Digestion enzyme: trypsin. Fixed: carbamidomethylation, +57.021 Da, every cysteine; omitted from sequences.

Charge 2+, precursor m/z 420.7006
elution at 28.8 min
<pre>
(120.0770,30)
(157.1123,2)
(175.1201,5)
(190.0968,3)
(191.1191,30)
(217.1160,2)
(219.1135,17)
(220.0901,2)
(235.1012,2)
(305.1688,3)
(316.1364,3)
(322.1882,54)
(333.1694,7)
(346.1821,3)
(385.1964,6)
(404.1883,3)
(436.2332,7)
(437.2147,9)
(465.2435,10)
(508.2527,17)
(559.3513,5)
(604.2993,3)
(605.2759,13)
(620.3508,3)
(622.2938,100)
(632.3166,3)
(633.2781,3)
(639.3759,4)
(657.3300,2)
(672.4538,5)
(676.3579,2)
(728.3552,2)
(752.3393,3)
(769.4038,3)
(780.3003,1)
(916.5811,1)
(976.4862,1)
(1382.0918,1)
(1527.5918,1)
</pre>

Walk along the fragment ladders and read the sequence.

A precursor at m/z 420.7006 with charge 2+ means a neutral mass of 839.387 Da.

y ions: C-terminus first, starting mass water plus a proton (19.018):
y1 175.1201: +156.1023 = R
y2 322.1882: +147.0681 = F
y3 437.2147: +115.0265 = D
y4 508.2527: +71.0380 = A
y5 622.2938: +114.0411 = N
Last y ion to MH+: 218.10 = a mass that would fit A + F

b fragments, read from the N-terminus, starting with one proton (1.007):
b2 219.1135: +218.1062 = a mass that would fit A + F
b4 404.1883: +185.0748 = a mass that would fit A + N, or G + Q
From the last b ion up to MH+ less water: 418.20 = a gap, left open

These singly charged ions give only part of the sequence: {218.1062}NADFR.

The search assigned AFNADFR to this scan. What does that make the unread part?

218.1062: AF, 218.106 by calculation
Total: 839.393 Da calculated, 839.387 Da from the precursor.

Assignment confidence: confident
Peaks accounted for: y1-H2O at 157.11 | y1 at 175.12 | a2 at 191.12 | b2 at 219.11 | y2 at 322.19 | b4 at 404.19 | y3 at 437.21 | y4 at 508.25 | y5-NH3 at 605.28 | y5 at 622.29 | y6-NH3 at 752.34